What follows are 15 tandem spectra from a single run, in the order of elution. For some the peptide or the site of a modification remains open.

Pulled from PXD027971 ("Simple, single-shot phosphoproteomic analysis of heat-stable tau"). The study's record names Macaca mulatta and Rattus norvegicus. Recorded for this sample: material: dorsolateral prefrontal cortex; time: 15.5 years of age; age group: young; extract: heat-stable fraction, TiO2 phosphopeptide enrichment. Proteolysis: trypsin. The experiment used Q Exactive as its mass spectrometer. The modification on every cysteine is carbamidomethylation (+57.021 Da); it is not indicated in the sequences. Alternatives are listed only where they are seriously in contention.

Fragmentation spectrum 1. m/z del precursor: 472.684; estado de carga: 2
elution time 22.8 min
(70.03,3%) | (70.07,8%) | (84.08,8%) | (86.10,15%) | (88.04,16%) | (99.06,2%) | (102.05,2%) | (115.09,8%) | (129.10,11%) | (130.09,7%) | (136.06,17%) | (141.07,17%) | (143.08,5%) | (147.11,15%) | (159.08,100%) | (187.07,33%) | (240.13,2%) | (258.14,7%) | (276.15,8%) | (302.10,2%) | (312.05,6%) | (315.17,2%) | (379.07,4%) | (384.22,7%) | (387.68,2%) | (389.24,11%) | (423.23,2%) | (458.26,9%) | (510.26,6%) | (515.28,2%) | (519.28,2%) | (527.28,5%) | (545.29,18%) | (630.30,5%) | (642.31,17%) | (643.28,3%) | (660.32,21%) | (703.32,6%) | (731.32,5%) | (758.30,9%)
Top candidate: DADSS(+79.97)IEK
Confidence: 85%
Close rivals: DADS(+79.97)SIEK, probability 10%
Fragment annotation (first sequence): {"84.08": "imm K-NH3", "86.10": "imm L/I", "88.04": "a1", "102.05": "imm E", "129.10": "y1-H2O", "130.09": "y1-NH3", "147.11": "y1", "159.08": "a2", "187.07": "b2", "258.14": "y2-H2O", "276.15": "y2", "302.10": "b3", "389.24": "y3", "458.26": "y4-H3PO4", "545.29": "y5-H3PO4", "660.32": "y6-H3PO4", "758.30": "y6"}

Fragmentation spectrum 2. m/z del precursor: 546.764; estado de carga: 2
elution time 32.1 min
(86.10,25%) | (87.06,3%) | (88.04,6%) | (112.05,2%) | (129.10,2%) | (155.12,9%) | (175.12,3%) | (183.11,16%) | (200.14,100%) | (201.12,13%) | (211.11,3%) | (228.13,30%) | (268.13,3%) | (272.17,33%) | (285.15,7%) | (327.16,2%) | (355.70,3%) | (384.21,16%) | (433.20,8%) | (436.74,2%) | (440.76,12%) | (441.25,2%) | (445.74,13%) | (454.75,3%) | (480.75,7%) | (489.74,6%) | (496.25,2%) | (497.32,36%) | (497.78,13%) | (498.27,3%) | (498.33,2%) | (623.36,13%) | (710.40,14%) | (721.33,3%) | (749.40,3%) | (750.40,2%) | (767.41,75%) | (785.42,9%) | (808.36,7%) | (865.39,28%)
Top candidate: NLGSGS(+79.97)PKPR
Confidence: 99%
Fragment annotation: {"86.10": "imm L/I", "87.06": "a1", "175.12": "y1", "200.14": "a2", "211.11": "b2-NH3", "228.13": "b2", "268.13": "b3-NH3", "272.17": "y2", "285.15": "b3", "355.70": "y7-H3PO4^2", "384.21": "y8-H3PO4^2", "433.20": "y8^2", "440.76": "y9-H3PO4^2", "489.74": "y9^2", "497.32": "y4", "497.78": "precursor-H3PO4^2", "623.36": "y6-H3PO4", "710.40": "y7-H3PO4", "767.41": "y8-H3PO4", "808.36": "y7", "865.39": "y8"}

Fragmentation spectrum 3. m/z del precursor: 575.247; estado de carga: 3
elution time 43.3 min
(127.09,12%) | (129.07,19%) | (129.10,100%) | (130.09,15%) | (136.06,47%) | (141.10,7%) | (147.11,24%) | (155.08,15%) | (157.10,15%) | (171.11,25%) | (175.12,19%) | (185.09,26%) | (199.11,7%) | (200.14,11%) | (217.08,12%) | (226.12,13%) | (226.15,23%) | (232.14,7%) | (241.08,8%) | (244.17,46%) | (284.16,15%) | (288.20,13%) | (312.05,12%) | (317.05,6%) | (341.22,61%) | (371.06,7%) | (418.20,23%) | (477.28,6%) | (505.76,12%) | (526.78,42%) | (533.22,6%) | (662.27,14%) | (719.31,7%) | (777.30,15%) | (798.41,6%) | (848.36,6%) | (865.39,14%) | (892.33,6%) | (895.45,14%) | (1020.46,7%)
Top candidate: ITDSSVQTDDEDGEGR
Confidence: 90%
Fragment annotation: {"175.12": "y1", "232.14": "y2", "418.20": "y4", "662.27": "y6", "777.30": "y7", "892.33": "y8"}

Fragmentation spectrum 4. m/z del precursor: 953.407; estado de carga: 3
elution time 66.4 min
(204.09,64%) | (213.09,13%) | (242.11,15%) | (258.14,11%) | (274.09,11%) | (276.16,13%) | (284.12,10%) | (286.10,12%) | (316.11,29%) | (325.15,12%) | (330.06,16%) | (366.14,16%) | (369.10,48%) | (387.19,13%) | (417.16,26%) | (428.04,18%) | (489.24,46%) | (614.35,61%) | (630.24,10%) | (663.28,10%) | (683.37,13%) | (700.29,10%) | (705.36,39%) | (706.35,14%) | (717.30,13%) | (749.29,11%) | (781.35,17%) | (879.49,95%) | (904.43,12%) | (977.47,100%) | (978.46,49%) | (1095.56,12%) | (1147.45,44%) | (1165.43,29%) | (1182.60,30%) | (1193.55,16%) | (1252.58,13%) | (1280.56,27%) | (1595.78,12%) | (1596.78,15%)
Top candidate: DAETSGSQCQTPGSTASSEPVS(+79.97)PLQEK
Confidence: 90%
Fragment annotation: {"242.11": "int(PGS)", "258.14": "y2-H2O", "276.16": "y2", "316.11": "b3", "387.19": "y3-NH3", "417.16": "b4", "489.24": "y8^2", "614.35": "y5", "630.24": "b7-H2O", "683.37": "y6-H3PO4", "781.35": "y6", "879.49": "y8-H3PO4", "977.47": "y8", "1095.56": "y10-H3PO4", "1147.45": "b11-H2O", "1165.43": "b11", "1182.60": "y11-H3PO4", "1193.55": "y10", "1280.56": "y11", "1595.78": "y16-H3PO4", "1596.78": "y16-H3PO4 13C"}

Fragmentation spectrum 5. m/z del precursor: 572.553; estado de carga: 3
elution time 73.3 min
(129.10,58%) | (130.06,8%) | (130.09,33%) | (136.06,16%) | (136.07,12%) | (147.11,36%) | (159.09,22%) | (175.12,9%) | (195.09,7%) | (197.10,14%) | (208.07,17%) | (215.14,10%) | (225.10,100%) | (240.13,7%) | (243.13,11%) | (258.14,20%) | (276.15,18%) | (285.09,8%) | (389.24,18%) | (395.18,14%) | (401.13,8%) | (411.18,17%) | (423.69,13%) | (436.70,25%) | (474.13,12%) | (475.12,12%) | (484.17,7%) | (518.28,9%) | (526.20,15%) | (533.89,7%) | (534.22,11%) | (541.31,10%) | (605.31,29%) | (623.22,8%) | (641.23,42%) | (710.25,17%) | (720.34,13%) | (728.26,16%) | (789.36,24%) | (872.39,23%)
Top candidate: SHWDDSTS(+79.97)DSELEK
Confidence: 95%
Fragment annotation: {"129.10": "y1-H2O", "130.09": "y1-NH3", "147.11": "y1", "159.09": "imm W", "197.10": "a2", "215.14": "int(EL-CO)", "225.10": "b2", "243.13": "int(EL)", "258.14": "y2-H2O", "276.15": "y2", "389.24": "y3", "395.18": "y7-H3PO4^2", "411.18": "b3", "518.28": "y4", "526.20": "b4", "605.31": "y5", "623.22": "b5-H2O", "641.23": "b5", "710.25": "b6-H2O", "720.34": "y6", "728.26": "b6", "789.36": "y7-H3PO4"}

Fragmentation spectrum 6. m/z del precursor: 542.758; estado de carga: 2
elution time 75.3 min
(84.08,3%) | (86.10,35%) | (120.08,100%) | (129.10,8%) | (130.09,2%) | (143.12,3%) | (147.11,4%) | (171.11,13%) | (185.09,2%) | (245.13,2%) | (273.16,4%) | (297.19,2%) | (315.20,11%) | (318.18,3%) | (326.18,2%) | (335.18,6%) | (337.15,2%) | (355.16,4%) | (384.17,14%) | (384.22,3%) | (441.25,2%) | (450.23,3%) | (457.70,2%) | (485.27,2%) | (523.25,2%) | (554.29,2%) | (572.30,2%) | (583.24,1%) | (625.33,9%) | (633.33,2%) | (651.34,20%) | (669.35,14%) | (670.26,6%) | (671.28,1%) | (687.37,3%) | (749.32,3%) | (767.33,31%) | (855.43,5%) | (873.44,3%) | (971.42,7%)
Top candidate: IGFPSTS(+79.97)PAK
Confidence: 90%
Close rivals: IGFPST(+79.97)SPAK, probability 5%
Fragment annotation (first sequence): {"84.08": "imm K-NH3", "86.10": "imm L/I", "120.08": "imm F", "129.10": "y1-H2O", "130.09": "y1-NH3", "143.12": "a2", "147.11": "y1", "171.11": "b2", "185.09": "int(PS)", "245.13": "int(FP)", "297.19": "y3-H2O", "315.20": "y3", "318.18": "b3", "335.18": "y7-H3PO4^2", "384.17": "y7^2", "384.22": "y4-H3PO4", "457.70": "y8^2", "485.27": "y5-H3PO4", "572.30": "y6-H3PO4", "583.24": "y5", "669.35": "y7-H3PO4", "749.32": "y7-H2O", "767.33": "y7", "873.44": "y9-H3PO4", "971.42": "y9"}

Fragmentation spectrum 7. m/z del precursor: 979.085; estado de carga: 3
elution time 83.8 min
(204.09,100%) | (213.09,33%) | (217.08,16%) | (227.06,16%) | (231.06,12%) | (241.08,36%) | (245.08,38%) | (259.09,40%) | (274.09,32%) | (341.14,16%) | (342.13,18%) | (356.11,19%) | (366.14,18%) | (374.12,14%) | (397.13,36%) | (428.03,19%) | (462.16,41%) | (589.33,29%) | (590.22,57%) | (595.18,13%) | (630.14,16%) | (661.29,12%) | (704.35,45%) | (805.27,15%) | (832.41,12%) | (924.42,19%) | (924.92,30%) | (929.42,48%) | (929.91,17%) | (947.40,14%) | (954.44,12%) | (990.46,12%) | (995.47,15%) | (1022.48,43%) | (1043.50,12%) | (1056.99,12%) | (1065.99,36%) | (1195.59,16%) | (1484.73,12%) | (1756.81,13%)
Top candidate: (-17.03)-QSS(+79.97)PDQVSPVSEM(+15.99)TSTSLYQDKQEGK
Confidence: 60%
Close rivals: (-17.03)-QS(+79.97)SPDQVSPVSEM(+15.99)TSTSLYQDKQEGK, probability 15%; (-17.03)-QSSPDQVS(+79.97)PVSEM(+15.99)TSTSLYQDKQEGK, probability 10%
Fragment annotation (first sequence): {"341.14": "int(PDQ)", "589.33": "y5", "704.35": "y6", "805.27": "b7", "832.41": "y7", "924.42": "y16^2", "924.92": "y16^2 13C", "990.46": "b10-H3PO4", "995.47": "y8", "1022.48": "y18^2", "1056.99": "y19-H2O^2", "1065.99": "y19^2", "1195.59": "y10", "1484.73": "y13"}

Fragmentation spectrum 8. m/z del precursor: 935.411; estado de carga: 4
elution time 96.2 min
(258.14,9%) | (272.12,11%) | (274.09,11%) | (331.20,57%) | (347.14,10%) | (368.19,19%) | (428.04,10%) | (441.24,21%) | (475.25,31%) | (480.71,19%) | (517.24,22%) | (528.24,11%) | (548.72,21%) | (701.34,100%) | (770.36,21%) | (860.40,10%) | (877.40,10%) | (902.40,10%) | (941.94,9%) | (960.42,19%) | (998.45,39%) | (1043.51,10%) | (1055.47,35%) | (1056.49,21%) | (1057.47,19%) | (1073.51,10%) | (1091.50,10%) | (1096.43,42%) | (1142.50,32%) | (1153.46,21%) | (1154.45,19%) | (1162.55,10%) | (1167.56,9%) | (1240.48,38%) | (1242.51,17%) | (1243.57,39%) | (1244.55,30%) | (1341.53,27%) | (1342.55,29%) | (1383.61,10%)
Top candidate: GLSQMTTSADTDVDTSKDKTESVTSGPMS(+79.97)PEGSPSK
Confidence: 90%
Fragment annotation: {"258.14": "b3", "272.12": "int(SPS)", "331.20": "y3", "347.14": "int(SQM)", "368.19": "b4-H2O", "475.25": "y5", "517.24": "b5", "528.24": "y11-H3PO4^2", "548.72": "y10^2", "701.34": "y7", "770.36": "y8-H3PO4", "877.40": "b9", "998.45": "y10-H3PO4", "1055.47": "y11-H3PO4", "1096.43": "y10", "1142.50": "y12-H3PO4", "1153.46": "y11", "1240.48": "y12", "1243.57": "y13-H3PO4", "1341.53": "y13"}

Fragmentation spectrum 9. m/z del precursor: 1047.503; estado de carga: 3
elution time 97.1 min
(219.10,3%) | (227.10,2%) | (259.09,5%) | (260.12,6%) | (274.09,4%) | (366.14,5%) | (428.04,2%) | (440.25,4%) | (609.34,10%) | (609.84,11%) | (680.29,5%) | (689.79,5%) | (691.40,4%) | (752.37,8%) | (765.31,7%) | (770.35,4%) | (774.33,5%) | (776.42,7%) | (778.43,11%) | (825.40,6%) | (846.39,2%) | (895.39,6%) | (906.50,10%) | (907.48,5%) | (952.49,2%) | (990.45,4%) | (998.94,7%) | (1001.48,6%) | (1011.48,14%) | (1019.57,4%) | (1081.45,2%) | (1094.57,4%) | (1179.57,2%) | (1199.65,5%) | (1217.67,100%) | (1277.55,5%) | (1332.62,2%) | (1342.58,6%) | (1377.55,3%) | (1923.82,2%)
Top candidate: SATPATDGRAT(+79.97)PATEESTVPTIQSSATLATK
Confidence: 70%
Close rivals: SATPAT(+79.97)DGRATPATEESTVPTIQSSATLATK, probability 15%
Fragment annotation (first sequence): {"259.09": "int(EE)", "260.12": "b3", "440.25": "int(PTIQ)", "609.34": "y12^2", "609.84": "y12^2 13C", "691.40": "y7", "778.43": "y8", "906.50": "y9", "1011.48": "b11-H3PO4", "1019.57": "y10", "1179.57": "b13-H3PO4", "1199.65": "y12-H2O", "1217.67": "y12", "1277.55": "b13", "1923.82": "b19"}

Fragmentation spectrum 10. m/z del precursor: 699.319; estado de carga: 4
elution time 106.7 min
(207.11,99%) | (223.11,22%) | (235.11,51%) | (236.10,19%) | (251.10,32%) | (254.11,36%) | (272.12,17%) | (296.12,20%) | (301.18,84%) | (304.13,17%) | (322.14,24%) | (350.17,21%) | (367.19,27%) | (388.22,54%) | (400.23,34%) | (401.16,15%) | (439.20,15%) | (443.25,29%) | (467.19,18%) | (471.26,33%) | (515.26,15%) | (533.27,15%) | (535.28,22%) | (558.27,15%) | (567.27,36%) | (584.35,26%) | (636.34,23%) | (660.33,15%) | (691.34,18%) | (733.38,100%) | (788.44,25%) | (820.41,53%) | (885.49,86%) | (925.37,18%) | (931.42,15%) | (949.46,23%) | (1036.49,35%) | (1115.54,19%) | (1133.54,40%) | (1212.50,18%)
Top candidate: AYSYVASSS(+79.97)PPLSPSSPSESPTFSPGK
Confidence: 35%
Close rivals: AYSYVASSSPPLS(+79.97)PSSPSESPTFSPGK, probability 20%; AYSYVASSSPPLSPSS(+79.97)PSESPTFSPGK, probability 15%; AYSYVAS(+79.97)SSPPLSPSSPSESPTFSPGK, probability 10%
Fragment annotation (first sequence): {"207.11": "a2", "223.11": "int(YS-CO)", "235.11": "b2", "251.10": "int(YS)", "254.11": "int(SPS-H2O)", "272.12": "int(SPS)", "301.18": "y3", "304.13": "b3-H2O", "322.14": "b3", "350.17": "int(SYV)", "367.19": "y7^2", "388.22": "y4", "401.16": "int(SPSE)", "467.19": "b4-H2O", "535.28": "y5", "558.27": "y11-H2O^2", "567.27": "y11^2", "636.34": "y6", "733.38": "y7", "820.41": "y8", "949.46": "y9", "1036.49": "y10", "1133.54": "y11"}

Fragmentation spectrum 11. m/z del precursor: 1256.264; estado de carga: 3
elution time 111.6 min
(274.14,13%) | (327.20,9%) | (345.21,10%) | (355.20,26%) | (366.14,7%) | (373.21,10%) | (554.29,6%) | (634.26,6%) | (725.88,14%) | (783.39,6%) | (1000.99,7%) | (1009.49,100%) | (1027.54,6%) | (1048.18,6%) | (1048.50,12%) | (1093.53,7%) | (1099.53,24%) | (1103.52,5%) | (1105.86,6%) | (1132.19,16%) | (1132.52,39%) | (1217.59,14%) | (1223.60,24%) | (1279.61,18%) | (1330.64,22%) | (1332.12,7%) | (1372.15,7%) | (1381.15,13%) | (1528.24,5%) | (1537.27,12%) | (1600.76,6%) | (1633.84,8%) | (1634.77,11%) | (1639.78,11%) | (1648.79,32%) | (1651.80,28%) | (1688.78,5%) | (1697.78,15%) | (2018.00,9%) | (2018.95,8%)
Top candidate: ATTVPGS(+79.97)PSKTPEEVSTPPEEDRLYLQTPTSSER
Confidence: 45%
Close rivals: ATTVPGSPS(+79.97)KTPEEVSTPPEEDRLYLQTPTSSER, probability 20%; ATTVPGSPSKT(+79.97)PEEVSTPPEEDRLYLQTPTSSER, probability 20%
Fragment annotation (first sequence): {"274.14": "b3", "327.20": "int(KTP)", "345.21": "a4", "355.20": "b4-H2O", "373.21": "b4", "634.26": "int(PGS(+79.97)PSK)", "725.88": "y12^2", "783.39": "y13^2", "1000.99": "y17-NH3^2", "1009.49": "y17^2", "1103.52": "y19^2", "1217.59": "y21^2", "1223.60": "precursor-H3PO4^3", "1330.64": "y23^2", "1372.15": "y24-H2O^2", "1381.15": "y24^2", "1528.24": "y27-H2O^2", "1537.27": "y27^2", "1639.78": "b31-H3PO4^2", "1648.79": "y30-H3PO4^2", "1651.80": "b17-H3PO4", "1688.78": "b31^2", "1697.78": "y30^2", "2018.00": "y17"}

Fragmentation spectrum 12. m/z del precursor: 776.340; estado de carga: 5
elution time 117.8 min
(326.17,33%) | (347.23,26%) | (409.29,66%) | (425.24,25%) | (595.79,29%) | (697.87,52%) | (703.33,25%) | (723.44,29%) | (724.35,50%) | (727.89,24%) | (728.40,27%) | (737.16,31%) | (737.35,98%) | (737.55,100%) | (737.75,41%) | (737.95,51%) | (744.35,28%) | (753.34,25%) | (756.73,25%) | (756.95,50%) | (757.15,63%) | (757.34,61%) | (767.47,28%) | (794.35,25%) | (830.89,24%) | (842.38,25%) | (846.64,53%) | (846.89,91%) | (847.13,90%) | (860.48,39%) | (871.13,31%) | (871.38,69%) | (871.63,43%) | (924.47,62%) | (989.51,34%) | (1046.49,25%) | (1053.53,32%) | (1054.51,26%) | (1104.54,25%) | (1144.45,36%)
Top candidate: VAKPDLVHQEAVDKEES(+79.97)YES(+79.97)SGEHESLTM(+15.99)ESLK
Confidence: 15%
Close rivals: VAKPDLVHQEAVDKEESYES(+79.97)S(+79.97)GEHESLTM(+15.99)ESLK, probability 10%; VAKPDLVHQEAVDKEES(+79.97)YESS(+79.97)GEHESLTM(+15.99)ESLK, probability 10%; VAKPDLVHQEAVDKEES(+79.97)Y(+79.97)ESSGEHESLTM(+15.99)ESLK, probability 10%
Fragment annotation (first sequence): {"347.23": "y3", "595.79": "y10^2", "723.44": "b7", "724.35": "y6", "756.73": "precursor-H3PO4^5", "860.48": "b8", "924.47": "y8", "989.51": "y9-CH4SO", "1053.53": "y9"}

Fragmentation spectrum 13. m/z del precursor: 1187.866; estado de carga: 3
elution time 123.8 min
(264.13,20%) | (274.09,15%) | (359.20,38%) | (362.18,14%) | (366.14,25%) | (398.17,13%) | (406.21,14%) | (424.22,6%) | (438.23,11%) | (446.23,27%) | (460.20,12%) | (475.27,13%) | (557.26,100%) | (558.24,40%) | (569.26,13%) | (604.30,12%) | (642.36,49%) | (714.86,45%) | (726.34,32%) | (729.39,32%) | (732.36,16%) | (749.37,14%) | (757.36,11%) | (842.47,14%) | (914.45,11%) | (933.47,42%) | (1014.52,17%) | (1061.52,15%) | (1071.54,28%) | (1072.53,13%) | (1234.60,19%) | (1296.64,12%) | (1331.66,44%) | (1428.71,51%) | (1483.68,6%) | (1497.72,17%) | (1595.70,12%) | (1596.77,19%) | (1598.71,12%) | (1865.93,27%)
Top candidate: SSPGLYTS(+79.97)PGQDSLQPTAVS(+79.97)PPYGGDISPVSPSR
Confidence: 35%
Close rivals: SS(+79.97)PGLYTSPGQDSLQPTAVS(+79.97)PPYGGDISPVSPSR, probability 30%; S(+79.97)SPGLYTSPGQDSLQPTAVS(+79.97)PPYGGDISPVSPSR, probability 15%; SSPGLYT(+79.97)SPGQDSLQPTAVS(+79.97)PPYGGDISPVSPSR, probability 5%
Fragment annotation (first sequence): {"359.20": "y3", "398.17": "int(PGQD)", "424.22": "b5-H2O", "446.23": "y4", "642.36": "y6", "714.86": "y14^2", "729.39": "y7", "749.37": "y15-H3PO4^2", "842.47": "y8", "933.47": "y19-H3PO4^2", "1014.52": "y10", "1071.54": "y11", "1234.60": "y12", "1331.66": "y13", "1428.71": "y14", "1497.72": "y15-H3PO4", "1595.70": "y15", "1865.93": "y19-H3PO4"}

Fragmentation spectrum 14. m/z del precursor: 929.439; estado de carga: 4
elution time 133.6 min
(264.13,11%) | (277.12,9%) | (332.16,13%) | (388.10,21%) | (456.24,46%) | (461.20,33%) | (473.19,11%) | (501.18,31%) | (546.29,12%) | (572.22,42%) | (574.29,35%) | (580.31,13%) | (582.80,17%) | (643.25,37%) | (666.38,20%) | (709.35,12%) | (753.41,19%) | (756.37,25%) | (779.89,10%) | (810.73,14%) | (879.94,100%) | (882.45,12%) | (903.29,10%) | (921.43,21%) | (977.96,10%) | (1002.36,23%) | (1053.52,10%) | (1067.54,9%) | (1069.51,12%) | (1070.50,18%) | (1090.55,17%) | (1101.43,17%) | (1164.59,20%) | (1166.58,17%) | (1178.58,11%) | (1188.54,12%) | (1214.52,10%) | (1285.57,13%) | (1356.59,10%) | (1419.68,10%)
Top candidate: SPFEIIS(+79.97)PPAS(+79.97)PPEM(+15.99)VGQRVPSAPGQESPIPDPK
Confidence: 90%
Fragment annotation: {"332.16": "b3", "456.24": "y4", "461.20": "b4", "546.29": "a5", "574.29": "b5", "582.80": "y11^2", "666.38": "y6", "753.41": "y7", "882.45": "y8", "1067.54": "y10", "1164.59": "y11", "1166.58": "y22^2", "1188.54": "b11-H3PO4", "1285.57": "b12-H3PO4"}

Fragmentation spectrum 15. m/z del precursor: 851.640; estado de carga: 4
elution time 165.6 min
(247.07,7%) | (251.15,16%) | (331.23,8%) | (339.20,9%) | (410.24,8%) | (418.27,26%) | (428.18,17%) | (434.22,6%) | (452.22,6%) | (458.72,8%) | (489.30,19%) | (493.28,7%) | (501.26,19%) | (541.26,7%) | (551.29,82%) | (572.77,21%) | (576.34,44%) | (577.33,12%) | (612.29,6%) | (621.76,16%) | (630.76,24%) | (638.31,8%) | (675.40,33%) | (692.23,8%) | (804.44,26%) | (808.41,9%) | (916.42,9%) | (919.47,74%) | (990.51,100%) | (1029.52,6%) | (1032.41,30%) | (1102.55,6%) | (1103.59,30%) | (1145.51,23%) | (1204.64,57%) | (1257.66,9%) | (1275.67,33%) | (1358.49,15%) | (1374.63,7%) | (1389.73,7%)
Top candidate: HLSNVSS(+79.97)TGS(+79.97)IDMVDSPQLATLADEVSASLAK
Confidence: 35%
Close rivals: HLSNVSS(+79.97)T(+79.97)GSIDMVDSPQLATLADEVSASLAK, probability 20%; HLSNVSST(+79.97)GS(+79.97)IDMVDSPQLATLADEVSASLAK, probability 15%; HLSNVS(+79.97)S(+79.97)TGSIDMVDSPQLATLADEVSASLAK, probability 10%
Fragment annotation (first sequence): {"247.07": "int(DM)", "251.15": "b2", "331.23": "y3", "339.20": "int(PQL)", "410.24": "int(PQLA)", "418.27": "y4", "428.18": "int(DSPQ)", "434.22": "b4-H2O", "452.22": "b4", "489.30": "y5", "551.29": "b5", "576.34": "y6", "630.76": "b12-H3PO4^2", "638.31": "b6", "675.40": "y7", "804.44": "y8", "919.47": "y9", "990.51": "y10", "1032.41": "b10-H3PO4", "1103.59": "y11", "1145.51": "b11-H3PO4", "1204.64": "y12", "1257.66": "y13-H2O", "1275.67": "y13", "1358.49": "b12"}